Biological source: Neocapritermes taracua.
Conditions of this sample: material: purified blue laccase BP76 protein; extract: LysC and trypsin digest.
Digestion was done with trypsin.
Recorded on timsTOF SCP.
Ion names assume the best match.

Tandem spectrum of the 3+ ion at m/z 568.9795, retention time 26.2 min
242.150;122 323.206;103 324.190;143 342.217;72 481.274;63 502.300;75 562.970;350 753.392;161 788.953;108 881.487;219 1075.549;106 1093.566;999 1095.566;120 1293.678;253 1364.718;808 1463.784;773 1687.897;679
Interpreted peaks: {"y4+": 502.300, "y6+ +HN": 753.392, "y7+ +K": 881.487, "y9+ +PD": 1093.566, "y11+ +SI": 1293.678, "y12+ +A": 1364.718, "y13+ +V": 1463.784, "b2+ +QL": 242.150, "y9-H2O+": 1075.549, "b3-H2O+": 323.206, "b3-NH3+": 324.190, "b5-H2O+": 481.274, "p-H2O+++": 562.970}
Candidate peptides: {"QLVASIPDKHNVLDR": 0.99}
PTMs: none
Measured neutral mass: 1703.917 Da
Stretches of unproven order: Q1-L2, S5-I6, P7-D8, H10-N11, V12-R15